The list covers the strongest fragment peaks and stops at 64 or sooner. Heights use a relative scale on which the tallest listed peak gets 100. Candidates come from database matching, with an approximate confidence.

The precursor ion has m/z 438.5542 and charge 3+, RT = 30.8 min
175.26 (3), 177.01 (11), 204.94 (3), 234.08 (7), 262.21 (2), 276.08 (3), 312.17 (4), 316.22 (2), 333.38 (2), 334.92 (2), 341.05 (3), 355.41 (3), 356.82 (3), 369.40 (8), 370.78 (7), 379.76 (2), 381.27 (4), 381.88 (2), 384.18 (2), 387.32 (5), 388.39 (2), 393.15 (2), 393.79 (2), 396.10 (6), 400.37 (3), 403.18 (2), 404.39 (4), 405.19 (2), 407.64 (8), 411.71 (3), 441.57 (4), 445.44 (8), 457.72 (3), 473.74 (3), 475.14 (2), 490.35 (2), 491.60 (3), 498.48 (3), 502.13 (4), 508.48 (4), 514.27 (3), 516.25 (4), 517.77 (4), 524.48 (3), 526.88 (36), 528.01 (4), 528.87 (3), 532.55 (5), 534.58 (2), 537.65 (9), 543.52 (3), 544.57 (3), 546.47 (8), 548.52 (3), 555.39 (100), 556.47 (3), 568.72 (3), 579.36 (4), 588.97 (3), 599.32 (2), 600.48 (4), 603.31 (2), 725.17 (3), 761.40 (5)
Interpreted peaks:
- y1 +R, 175.26
- y2 +H[Carbamidomethyl], 369.40
- y3 +F, 516.25
- y6 +GST, 761.40
- y7^2 +K, 445.44
- y8^2 +Y, 526.88
- y9^2 +G, 555.39
- b3 +GFG, 262.21
- y9-H2O^2, 546.47
- a2, 177.01
Possible sequences:
#1 GFGYKGSTFH[Carbamidomethyl]R, moderate
Measured neutral mass: 1312.641 Da

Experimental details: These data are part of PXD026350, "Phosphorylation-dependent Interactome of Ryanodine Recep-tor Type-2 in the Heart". Biological source: Mus musculus. Recorded for this sample: material: heart ventricle lysate. Proteins were proteolysed with trypsin. Instrument: LTQ Orbitrap Discovery (fragmentation by CID). Fragment tolerance: 0.5 m/z.